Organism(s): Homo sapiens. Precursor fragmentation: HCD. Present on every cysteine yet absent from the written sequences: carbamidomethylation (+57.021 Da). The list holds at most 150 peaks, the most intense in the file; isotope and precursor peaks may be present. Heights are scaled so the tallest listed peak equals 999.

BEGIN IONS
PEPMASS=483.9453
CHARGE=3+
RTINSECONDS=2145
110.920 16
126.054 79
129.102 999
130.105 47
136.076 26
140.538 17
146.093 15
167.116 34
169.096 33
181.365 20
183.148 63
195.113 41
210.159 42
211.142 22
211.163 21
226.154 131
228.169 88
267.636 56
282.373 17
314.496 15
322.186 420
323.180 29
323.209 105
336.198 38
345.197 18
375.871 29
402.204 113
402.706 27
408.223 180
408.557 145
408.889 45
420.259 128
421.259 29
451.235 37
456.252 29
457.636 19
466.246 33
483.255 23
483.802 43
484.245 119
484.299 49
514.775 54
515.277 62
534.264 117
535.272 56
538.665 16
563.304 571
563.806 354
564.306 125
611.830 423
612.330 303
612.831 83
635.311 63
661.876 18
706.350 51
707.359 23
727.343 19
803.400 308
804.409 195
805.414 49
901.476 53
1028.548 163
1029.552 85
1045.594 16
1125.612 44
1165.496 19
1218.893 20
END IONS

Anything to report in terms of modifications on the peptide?
Negative.

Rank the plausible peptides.
  KVPPPKPATPDFR	99%

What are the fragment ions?
322.186 (y2); 534.264 (y4); 267.636 (y4++); 635.311 (y5); 706.350 (y6); 803.400 (y7); 402.204 (y7++); 466.246 (y8++); 1028.548 (y9); 514.775 (y9++); 563.304 (y10++); 375.871 (y10+++); 611.830 (y11++); 408.223 (y11+++); 228.169 (b2); 210.159 (b2-H2O); 211.142 (b2-NH3); 167.116 (internal PP-CO); 169.096 (internal PA); 195.113 (internal PP); 226.154 (internal PK); 323.209 (internal PPK); 420.259 (internal PPPK); 402.706 (y7++ isotope); 408.557 (y11+++ isotope); 408.889 (y11+++ 2nd isotope); 421.259 (internal PPPK isotope); 515.277 (y9++ isotope); 535.272 (y4 isotope); 563.806 (y10++ isotope); 564.306 (y10++ 2nd isotope); 612.330 (y11++ isotope); 612.831 (y11++ 2nd isotope); 707.359 (y6 isotope); 804.409 (y7 isotope); 805.414 (y7 2nd isotope); 1029.552 (y9 isotope)